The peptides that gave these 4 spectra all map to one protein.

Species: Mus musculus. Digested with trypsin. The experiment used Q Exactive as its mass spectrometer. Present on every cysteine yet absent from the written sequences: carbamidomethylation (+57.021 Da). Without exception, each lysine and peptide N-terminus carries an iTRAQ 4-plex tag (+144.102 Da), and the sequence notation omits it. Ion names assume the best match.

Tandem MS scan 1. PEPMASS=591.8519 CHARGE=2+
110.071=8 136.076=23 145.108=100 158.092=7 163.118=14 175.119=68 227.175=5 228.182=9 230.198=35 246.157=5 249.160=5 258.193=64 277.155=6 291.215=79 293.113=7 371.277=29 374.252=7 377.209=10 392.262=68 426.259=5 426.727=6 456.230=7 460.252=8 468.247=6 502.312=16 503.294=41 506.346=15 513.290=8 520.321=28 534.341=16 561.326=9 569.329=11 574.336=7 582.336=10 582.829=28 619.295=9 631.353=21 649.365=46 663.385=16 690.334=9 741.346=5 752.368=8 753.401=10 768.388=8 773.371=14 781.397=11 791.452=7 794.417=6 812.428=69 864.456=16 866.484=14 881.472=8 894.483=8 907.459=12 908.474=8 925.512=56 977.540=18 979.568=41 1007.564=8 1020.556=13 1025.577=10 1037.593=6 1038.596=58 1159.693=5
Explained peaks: 291.215 [y1]; 392.262 [y2]; 520.321 [y3]; 649.365 [y4]; 812.428 [y5]; 925.512 [y6]; 258.193 [b1]; 371.277 [b2]; 534.341 [b3]; 663.385 [b4]; 374.252 [y2-H2O]; 502.312 [y3-H2O]; 503.294 [y3-NH3]; 631.353 [y4-H2O]; 794.417 [y5-H2O]; 230.198 [a1]; 506.346 [a3]; 249.160 [int(LY-CO)]; 277.155 [int(LY)]; 293.113 [int(YE)]; 136.076 [immonium Y]; 145.108 [cleaved tag]
Ranking:
* LLYEQTK (confidence 0.99)

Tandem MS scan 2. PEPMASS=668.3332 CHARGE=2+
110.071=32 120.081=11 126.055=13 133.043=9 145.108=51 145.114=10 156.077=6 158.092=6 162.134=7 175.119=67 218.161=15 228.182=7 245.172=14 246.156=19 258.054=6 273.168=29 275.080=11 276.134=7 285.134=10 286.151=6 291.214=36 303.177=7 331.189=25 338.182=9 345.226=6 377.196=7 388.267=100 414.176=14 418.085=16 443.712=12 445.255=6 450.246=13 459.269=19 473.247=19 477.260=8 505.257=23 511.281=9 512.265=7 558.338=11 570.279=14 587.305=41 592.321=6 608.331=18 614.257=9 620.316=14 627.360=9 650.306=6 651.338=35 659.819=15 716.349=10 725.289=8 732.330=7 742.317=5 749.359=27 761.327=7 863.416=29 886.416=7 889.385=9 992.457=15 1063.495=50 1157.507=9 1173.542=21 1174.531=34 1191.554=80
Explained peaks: 175.119 [y1]; 303.177 [y2]; 450.246 [y3]; 587.305 [y4]; 716.349 [y5]; 863.416 [y6]; 992.457 [y7]; 1063.495 [y8]; 273.168 [b1]; 473.247 [b3]; 620.316 [b4]; 749.359 [b5]; 886.416 [b6]; 443.712 [b6^2]; 158.092 [y1-NH3]; 286.151 [y2-NH3]; 570.279 [y4-NH3]; 732.330 [b5-NH3]; 245.172 [a1]; 445.255 [a3]; 592.321 [a4]; 659.819 [precursor-NH3^2]; 414.176 [int(FEH)]; 110.071 [immonium H]; 120.081 [immonium F]; 145.108 [cleaved tag]
Ranking:
* QAEFEHFQR (confidence 0.99)

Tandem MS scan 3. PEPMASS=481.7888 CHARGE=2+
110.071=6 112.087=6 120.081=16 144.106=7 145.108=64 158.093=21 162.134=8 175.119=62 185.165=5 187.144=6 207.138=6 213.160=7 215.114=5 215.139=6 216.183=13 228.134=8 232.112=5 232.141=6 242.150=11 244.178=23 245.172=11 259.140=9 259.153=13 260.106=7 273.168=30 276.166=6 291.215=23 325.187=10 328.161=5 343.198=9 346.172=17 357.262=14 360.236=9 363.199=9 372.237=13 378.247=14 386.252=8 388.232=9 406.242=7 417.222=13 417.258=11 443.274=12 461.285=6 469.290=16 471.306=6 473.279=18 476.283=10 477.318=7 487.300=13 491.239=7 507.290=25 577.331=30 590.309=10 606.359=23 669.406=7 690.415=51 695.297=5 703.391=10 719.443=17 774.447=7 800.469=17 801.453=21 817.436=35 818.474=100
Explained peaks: 175.119 [y1]; 276.166 [y2]; 363.199 [y3]; 476.283 [y4]; 577.331 [y5]; 690.415 [y6]; 273.168 [b1]; 386.252 [b2]; 487.300 [b3]; 158.093 [y1-NH3]; 259.140 [y2-NH3]; 346.172 [y3-NH3]; 469.290 [b3-H2O]; 669.406 [b5-H2O]; 245.172 [a1]; 473.279 [precursor-NH3^2]; 112.087 [immonium R-NH3]; 145.108 [cleaved tag]
Ranking:
* QLTISTR (confidence 0.99)

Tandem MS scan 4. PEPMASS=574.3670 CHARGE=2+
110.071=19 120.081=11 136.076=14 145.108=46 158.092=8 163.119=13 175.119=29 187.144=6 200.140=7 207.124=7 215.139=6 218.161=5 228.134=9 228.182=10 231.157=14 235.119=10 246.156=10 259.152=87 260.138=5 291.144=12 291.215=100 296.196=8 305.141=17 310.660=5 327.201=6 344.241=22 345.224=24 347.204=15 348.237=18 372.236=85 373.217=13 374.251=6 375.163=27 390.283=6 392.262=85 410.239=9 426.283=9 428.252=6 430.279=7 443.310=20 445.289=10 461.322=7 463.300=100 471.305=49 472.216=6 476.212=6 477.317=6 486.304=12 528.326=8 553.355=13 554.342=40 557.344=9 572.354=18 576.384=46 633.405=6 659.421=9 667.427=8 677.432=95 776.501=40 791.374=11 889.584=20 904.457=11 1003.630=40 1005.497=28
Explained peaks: 291.215 [y1]; 392.262 [y2]; 463.300 [y3]; 576.384 [y4]; 677.432 [y5]; 776.501 [y6]; 889.584 [y7]; 259.152 [b1]; 372.236 [b2]; 471.305 [b3]; 572.354 [b4]; 374.251 [y2-H2O]; 445.289 [y3-H2O]; 659.421 [y5-H2O]; 554.342 [b4-H2O]; 667.427 [b5-H2O]; 231.157 [a1]; 344.241 [a2]; 443.310 [a3]; 187.144 [int(TI-CO)]; 215.139 [int(TI)]; 145.108 [cleaved tag]
Ranking:
* NLVTIATK (confidence 0.99)

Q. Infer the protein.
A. Beta-1,4 N-acetylgalactosaminyltransferase 2 (B4galnt2, Q09199).

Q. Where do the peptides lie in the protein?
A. QAEFEHFQR (113-121), QLTISTR (198-204), NLVTIATK (265-272), LLYEQTK (383-389).

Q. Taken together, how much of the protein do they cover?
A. 31 of 510 amino acid residues (6%).